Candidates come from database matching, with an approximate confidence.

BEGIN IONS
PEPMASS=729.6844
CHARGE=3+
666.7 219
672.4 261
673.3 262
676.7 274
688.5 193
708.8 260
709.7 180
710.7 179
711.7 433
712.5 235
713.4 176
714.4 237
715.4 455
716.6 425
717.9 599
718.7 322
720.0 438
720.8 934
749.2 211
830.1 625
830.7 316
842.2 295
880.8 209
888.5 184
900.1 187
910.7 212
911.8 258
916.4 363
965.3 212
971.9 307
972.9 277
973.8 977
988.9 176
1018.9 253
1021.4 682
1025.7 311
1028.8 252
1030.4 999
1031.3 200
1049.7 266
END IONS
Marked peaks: y8+ at 1025.7, y15++ at 916.4, y16++ +D at 973.8, y17++ +L at 1030.4
Plausible peptides: {"KLDAESFEELDEDDKYLK": "near certain, 99%"}
PTMs: none
Calculated monoisotopic mass: 2186.0267 Da
Precursor error: +2.1 ppm
Matched intensity: 19%
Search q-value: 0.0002

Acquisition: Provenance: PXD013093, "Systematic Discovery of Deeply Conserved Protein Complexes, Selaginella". The sample is from Selaginella moellendorffii. Digested with trypsin. MS/MS acquired on Orbitrap Fusion Lumos. The fragment scans are low resolution (about ±0.5 m/z).